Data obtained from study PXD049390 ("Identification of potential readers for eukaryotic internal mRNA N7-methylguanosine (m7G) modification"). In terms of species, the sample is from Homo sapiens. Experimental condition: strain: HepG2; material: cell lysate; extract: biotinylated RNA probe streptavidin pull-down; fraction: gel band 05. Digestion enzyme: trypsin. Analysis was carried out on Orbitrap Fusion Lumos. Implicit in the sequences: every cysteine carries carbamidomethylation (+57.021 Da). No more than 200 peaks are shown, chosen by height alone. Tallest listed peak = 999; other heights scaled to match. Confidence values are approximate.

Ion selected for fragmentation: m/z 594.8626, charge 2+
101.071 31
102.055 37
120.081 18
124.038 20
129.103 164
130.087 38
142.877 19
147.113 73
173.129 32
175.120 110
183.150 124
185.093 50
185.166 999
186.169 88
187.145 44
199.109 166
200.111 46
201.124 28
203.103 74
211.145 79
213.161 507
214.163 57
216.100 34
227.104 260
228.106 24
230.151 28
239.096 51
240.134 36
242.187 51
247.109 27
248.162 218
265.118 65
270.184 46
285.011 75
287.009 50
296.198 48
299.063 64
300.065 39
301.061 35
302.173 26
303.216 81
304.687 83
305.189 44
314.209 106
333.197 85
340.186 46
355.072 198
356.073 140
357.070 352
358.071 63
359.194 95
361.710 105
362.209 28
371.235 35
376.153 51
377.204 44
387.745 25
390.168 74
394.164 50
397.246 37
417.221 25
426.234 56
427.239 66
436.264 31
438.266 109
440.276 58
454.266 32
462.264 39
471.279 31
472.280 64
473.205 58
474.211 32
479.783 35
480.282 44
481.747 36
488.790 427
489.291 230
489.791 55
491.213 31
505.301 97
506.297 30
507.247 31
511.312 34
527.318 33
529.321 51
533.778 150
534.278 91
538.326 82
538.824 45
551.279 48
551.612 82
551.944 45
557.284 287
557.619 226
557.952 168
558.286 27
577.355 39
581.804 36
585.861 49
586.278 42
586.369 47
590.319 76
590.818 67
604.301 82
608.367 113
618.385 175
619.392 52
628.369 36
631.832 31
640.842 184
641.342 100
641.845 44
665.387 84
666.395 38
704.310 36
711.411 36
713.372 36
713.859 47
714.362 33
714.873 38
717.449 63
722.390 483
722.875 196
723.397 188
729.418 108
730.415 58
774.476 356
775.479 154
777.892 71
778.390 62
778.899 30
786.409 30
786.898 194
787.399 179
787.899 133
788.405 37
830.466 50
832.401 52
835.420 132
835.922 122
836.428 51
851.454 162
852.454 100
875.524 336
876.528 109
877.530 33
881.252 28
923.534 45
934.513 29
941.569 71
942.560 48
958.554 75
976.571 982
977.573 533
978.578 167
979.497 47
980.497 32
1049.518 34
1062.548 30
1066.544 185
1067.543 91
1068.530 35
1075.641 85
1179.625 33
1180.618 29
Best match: LVTTGVLKQ(deam)TK
ID confidence: 0.99
Alternatives: none found
PTMs: deamidation on Q9
Intensity explained: 45%
Bonds covered: 10 of 10
Source protein: Histone H1.0 (H1-0, P07305)
Position in protein: 75-85
Protein's organism: Homo sapiens
Order not fixed by the main ion series: none
Peak assignments:
ion	m/z
y1-H2O	129.103
y1-NH3	130.087
y1	147.113
int. VT-CO	173.129
int. TT-H2O	185.093
a2	185.166
a2 M+1	186.169
int. VT	201.124
int. TT	203.103
b2	213.161
b2 M+1	214.163
y2-H2O	230.151
int. LK	242.187
y2	248.162
int. GVL	270.184
b3-H2O	296.198
int. VTT	302.173
b3	314.209
y3-H2O	359.194
y3	377.204
y7 2+	387.745
b4-H2O	397.246
y8 2+	438.266
b5-H2O	454.266
b5	472.280
y9-H2O 2+	479.783
y9-NH3 2+	480.282
y9 2+	488.790
y9 2+ M+1	489.291
y9 2+ M+2	489.791
y4	505.301
y10-H2O 2+	529.321
y10 2+	538.326
y10 2+ M+1	538.824
precursor-H2O 2+	585.861
y5	618.385
y5 M+1	619.392
y6	717.449
y7	774.476
y7 M+1	775.479
y8	875.524
y8 M+1	876.528
y8 M+2	877.530
b9	941.569
y9-H2O	958.554
y9	976.571
y9 M+1	977.573
y9 M+2	978.578
y10	1075.641